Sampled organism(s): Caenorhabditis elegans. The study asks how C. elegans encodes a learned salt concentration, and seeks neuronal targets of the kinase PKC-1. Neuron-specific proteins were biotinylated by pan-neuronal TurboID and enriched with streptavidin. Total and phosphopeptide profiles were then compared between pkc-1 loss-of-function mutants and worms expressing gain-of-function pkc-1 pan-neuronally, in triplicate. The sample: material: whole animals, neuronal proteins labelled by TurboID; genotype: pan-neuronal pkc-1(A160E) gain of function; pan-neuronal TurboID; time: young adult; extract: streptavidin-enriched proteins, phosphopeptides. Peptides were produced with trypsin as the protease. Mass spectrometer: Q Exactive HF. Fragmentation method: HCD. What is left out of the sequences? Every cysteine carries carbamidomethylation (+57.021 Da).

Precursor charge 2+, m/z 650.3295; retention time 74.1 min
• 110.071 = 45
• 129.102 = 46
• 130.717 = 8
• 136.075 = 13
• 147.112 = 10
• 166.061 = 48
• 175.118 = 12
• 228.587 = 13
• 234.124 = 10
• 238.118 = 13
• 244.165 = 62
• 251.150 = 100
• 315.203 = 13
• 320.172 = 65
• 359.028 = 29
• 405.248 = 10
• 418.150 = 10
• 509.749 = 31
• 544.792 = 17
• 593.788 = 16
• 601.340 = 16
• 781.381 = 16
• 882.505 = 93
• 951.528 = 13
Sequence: IHS[+79.9663]PPPIYAPK
Estimated probability: 0.99
Other candidates: n/a
Mods: phosphorylation on S3
Elemental formula: C59H91N14O17P
Share of listed intensity explained: 75%
Bonds covered: 6 of 10
From protein: Uncharacterized protein (CELE_Y76A2B.4, Q9XWD0)
Protein positions: 132-142
Neutral mass: 1298.644 Da
Stretches of unproven order: P4-Y8
Peak labels:
147.11 → y1
244.17 → y2
315.20 → y3
882.51 → y8
593.79 → y10(2+)
251.15 → b2
418.15 → b3
129.10 → y1-18
951.53 → y9-98
544.79 → y10-98(2+)
320.17 → b3-98
601.34 → p-98(2+)
405.25 → internal PPPI
110.07 → H immonium
136.08 → Y immonium